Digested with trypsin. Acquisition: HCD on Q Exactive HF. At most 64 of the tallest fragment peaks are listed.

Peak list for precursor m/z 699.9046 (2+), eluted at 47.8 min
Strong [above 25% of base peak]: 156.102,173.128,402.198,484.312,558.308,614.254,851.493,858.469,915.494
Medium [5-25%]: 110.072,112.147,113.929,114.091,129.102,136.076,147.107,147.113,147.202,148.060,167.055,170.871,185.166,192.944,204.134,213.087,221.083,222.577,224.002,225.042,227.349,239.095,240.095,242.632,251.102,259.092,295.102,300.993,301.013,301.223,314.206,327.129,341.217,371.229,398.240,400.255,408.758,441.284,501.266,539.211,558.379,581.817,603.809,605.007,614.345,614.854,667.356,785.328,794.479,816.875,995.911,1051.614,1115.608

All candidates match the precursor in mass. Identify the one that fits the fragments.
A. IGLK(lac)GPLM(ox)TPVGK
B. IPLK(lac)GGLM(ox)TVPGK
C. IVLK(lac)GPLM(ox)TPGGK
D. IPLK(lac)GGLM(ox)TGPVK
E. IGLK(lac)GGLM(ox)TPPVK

The answer is A. Totals of matched b and y ions: 9 for A, 3 for B, 2 for C, 2 for D and 7 for E.

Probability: 90%
Interpreted peaks: 129.102 -> y1-H2O, 147.113 -> y1, 204.134 -> y2, 371.229 -> int. GLK(lac), 400.255 -> y4, 484.312 -> b4, 558.308 -> y10++, 614.854 -> y11++, 794.479 -> y8-CH4SO, 851.493 -> y9-CH4SO, 858.469 -> y8, 915.494 -> y9, 1051.614 -> y10-CH4SO, 1115.608 -> y10